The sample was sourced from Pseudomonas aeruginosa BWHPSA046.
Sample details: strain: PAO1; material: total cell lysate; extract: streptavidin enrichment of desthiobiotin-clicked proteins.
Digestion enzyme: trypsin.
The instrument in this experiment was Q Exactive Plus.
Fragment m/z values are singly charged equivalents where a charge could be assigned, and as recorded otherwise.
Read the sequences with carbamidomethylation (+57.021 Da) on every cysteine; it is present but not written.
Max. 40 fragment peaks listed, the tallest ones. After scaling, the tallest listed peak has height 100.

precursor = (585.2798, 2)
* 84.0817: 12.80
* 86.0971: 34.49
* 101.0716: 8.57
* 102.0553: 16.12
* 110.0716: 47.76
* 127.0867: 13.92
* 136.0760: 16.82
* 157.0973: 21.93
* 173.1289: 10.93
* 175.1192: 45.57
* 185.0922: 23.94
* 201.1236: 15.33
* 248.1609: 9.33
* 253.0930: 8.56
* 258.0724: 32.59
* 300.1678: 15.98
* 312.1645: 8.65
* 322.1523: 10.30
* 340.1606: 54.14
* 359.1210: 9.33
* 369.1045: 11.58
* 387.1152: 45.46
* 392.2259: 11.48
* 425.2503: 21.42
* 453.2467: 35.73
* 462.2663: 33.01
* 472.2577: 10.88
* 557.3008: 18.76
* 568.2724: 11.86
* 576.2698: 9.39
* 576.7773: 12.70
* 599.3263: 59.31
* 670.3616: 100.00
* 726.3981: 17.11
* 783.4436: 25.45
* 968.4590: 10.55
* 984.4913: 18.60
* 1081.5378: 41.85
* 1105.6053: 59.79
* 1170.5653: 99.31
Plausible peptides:
1. (fo)-NDELAHSSIR, leaning, 80%
Precursor neutral mass: 1168.545 Da
Labelled peaks: 86.0971 -> immonium L/I, 102.0553 -> immonium E, 110.0716 -> immonium H, 173.1289 -> SI-CO internal, 175.1192 -> y1, 201.1236 -> SI internal, 258.0724 -> b2, 300.1678 -> y5^2, 359.1210 -> a3, 369.1045 -> b3-H2O, 387.1152 -> b3, 392.2259 -> y7^2, 462.2663 -> y4, 576.2698 -> prec-H2O^2, 599.3263 -> y5, 670.3616 -> y6, 783.4436 -> y7